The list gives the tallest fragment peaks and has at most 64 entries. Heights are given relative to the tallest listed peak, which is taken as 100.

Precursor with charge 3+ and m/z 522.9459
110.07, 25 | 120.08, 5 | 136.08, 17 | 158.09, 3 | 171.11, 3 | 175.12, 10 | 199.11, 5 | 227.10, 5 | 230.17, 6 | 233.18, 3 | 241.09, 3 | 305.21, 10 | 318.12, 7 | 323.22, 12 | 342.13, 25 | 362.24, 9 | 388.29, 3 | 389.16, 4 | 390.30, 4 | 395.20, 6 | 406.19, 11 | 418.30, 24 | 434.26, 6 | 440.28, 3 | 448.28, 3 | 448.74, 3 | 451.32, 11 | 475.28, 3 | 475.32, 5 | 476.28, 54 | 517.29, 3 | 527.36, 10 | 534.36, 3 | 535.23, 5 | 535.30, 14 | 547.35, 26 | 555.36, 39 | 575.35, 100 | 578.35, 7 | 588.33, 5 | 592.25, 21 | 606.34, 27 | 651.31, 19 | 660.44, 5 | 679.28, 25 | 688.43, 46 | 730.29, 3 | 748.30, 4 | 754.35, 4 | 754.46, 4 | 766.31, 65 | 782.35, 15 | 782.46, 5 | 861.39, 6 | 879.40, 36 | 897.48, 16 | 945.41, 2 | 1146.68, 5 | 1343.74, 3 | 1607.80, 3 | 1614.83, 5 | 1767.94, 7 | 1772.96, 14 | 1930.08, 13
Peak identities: 158.09 -> y(1)-NH3; 175.12 -> y(1); 305.21 -> intact tag; 318.12 -> y(2)-NH3; 362.24 -> b(1); 389.16 -> y(3)-NH3; 406.19 -> y(3); 440.28 -> internal NVLL; 448.28 -> a(2); 476.28 -> b(2); 535.23 -> y(4); 547.35 -> a(3); 575.35 -> b(3); 592.25 -> y(5); 660.44 -> a(4); 679.28 -> y(6); 688.43 -> b(4); 748.30 -> y(7)-H2O; 766.31 -> y(7); 861.39 -> y(8)-H2O; 879.40 -> y(8)
Peptide call: (+304.21)-GNVLLSSGEAC(+57.02)R (confidence 0.99)
Calculated monoisotopic mass: 1565.8156 Da; Backbone bonds with an ion: 10 of 11; Order not fixed by the main ion series: A10-C11

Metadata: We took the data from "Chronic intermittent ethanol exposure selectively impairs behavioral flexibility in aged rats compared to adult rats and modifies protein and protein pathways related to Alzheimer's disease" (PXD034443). The sample originates from Rattus norvegicus. Sample details: material: hippocampus; time: aged (70 weeks old at start); tmt mix: ethanol gavage and water gavage rats; fraction: 2. The protease here was trypsin. The instrument used was Q Exactive HF.